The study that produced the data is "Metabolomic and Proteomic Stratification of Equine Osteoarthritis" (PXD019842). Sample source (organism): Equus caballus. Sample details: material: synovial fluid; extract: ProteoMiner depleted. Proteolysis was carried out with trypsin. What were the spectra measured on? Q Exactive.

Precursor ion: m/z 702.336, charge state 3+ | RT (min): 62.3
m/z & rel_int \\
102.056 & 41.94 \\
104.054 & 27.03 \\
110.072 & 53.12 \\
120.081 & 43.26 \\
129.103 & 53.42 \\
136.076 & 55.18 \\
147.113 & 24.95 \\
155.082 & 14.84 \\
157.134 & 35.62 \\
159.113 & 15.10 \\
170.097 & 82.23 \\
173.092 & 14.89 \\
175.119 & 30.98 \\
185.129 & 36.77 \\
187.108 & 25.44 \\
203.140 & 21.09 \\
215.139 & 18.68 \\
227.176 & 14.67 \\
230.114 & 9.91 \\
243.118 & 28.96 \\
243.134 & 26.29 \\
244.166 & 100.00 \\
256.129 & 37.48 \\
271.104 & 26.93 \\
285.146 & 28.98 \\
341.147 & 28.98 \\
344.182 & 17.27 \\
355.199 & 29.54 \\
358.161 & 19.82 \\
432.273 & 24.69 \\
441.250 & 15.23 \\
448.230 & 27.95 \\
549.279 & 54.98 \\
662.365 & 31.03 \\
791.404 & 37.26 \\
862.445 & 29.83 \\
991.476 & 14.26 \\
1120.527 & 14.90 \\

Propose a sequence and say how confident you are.
AIIESPGGEMEEAELTSWR
ID confidence: firm, 99%

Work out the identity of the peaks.
mz,ion
102.056,Imm-E
104.054,Imm-M
157.134,a2
175.119,y1
185.129,b2
341.147,int(PGGE)
344.182,int(ELT)
448.230,y3
549.279,y4
662.365,y5
791.404,y6
862.445,y7
1120.527,y9